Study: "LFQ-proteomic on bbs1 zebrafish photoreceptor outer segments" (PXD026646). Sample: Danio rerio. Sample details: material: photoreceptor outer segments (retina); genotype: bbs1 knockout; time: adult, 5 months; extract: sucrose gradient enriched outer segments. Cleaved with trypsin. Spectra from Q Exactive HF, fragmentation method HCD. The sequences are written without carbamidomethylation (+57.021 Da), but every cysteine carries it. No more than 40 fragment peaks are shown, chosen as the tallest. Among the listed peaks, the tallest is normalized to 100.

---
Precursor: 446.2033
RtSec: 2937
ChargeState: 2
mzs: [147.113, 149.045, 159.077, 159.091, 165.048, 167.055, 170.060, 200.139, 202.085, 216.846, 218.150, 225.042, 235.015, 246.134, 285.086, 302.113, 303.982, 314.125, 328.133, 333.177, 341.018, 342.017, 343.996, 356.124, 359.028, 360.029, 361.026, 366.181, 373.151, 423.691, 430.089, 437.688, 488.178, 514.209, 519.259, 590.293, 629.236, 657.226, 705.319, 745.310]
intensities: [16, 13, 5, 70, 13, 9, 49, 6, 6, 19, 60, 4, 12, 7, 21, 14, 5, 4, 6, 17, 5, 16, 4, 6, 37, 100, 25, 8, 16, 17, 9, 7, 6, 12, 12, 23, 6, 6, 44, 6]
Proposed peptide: WDAWDAK
Estimated probability: 0.99
Modified residues: none
Error: -0.2 ppm
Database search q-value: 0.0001
Protein: Acyl-CoA-binding protein (dbi, Q6P5L2)
Location: 56-62
Taxon: Danio rerio
Observed mass: 890.392 Da
Annotated peaks: 147.113 y1, 159.091 imm(W), 200.139 y2-H2O, 218.150 y2, 302.113 b2, 333.177 y3, 373.151 b3, 437.688 precursor-NH3 2+, 488.178 internal DAWD, 519.259 y4, 590.293 y5, 705.319 y6